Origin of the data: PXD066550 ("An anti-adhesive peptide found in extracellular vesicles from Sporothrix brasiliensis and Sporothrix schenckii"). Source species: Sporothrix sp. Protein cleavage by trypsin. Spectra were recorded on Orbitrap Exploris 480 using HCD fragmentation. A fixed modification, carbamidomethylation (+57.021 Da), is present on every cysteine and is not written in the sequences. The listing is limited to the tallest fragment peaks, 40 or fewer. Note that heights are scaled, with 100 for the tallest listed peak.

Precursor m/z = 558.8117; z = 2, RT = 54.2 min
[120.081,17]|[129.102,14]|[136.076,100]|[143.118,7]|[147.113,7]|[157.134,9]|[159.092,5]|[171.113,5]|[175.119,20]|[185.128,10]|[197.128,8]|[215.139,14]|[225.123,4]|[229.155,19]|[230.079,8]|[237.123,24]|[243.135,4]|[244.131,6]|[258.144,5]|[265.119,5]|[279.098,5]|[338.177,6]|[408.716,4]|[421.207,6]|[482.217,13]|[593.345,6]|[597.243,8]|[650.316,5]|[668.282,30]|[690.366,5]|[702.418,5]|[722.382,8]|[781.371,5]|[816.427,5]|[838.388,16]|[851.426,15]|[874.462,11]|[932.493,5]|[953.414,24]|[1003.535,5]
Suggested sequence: IAELTAELEK, very likely
Elemental formula: C49H85N11O18
Calculated monoisotopic mass: 1115.6074 Da
Precursor mass error: +1.3 ppm
Bonds covered: 4 of 9
Protein match: Structural maintenance of chromosomes protein (SMC1, A0ABP0D7B3)
Residues whose order the peaks leave open: E3-L4, T5-E9
Ion assignments: y1-H2O at 129.102, y1 at 147.113, a2 at 157.134, b2 at 185.128, y2-H2O at 258.144, y6 at 690.366, y8 at 932.493, y9 at 1003.535
Likely interfering peptide: YDGIADCFR/2 at m/z 558.74, with y1 at 175.119, b2 at 279.098, y3 at 482.217, y4 at 597.243, y5 at 668.282, y6 at 781.371, y7 at 838.388, y8 at 953.414